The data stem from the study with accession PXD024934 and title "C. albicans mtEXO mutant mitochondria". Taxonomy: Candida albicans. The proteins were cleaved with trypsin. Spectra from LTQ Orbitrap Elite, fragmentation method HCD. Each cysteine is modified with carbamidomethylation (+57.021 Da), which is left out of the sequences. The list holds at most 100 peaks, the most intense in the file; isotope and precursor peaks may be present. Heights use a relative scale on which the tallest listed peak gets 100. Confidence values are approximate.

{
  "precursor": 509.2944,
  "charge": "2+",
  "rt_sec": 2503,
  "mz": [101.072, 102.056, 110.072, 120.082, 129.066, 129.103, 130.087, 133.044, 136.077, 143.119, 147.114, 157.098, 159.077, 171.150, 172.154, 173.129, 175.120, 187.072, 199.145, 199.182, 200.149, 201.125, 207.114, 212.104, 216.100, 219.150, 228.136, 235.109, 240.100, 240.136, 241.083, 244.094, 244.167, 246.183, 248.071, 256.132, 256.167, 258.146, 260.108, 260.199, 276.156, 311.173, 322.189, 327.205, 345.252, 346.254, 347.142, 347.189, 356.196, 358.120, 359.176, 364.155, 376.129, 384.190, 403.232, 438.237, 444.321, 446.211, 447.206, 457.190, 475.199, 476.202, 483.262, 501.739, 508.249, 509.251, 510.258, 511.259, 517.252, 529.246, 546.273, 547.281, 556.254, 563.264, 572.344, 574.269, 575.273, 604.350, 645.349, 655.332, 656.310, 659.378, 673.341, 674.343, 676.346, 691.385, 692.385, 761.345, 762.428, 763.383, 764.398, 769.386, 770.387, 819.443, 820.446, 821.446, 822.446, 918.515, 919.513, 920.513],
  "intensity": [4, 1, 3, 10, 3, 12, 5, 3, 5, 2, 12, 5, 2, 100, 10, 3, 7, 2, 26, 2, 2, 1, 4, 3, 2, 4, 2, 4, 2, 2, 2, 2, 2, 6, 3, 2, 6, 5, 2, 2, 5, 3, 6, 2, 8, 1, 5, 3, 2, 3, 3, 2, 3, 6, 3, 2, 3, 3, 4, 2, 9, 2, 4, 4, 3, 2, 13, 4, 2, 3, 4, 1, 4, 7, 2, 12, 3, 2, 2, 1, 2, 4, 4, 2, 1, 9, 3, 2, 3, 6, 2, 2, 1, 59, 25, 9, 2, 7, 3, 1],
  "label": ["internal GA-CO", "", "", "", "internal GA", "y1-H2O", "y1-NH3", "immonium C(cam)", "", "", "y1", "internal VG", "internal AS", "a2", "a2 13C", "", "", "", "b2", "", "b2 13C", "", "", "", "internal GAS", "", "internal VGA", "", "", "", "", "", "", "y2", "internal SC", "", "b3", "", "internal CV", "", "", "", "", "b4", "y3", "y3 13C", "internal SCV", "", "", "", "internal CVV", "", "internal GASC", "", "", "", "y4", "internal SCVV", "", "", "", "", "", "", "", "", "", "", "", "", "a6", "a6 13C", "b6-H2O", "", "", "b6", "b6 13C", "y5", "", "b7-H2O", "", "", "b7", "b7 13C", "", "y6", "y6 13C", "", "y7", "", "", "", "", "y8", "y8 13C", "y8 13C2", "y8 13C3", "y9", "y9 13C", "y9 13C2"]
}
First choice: VVGASCVVVK
Conf.: high, 99%
Next best: n/a
Modified residues: only the fixed ones
Molecular formula: C44H80N12O13S
Theoretical neutral mass: 1016.5689 Da
Explained intensity: 68%
Backbone bonds with an ion: 9 of 9
Organism: Candida albicans
Measured neutral mass: 1016.574 Da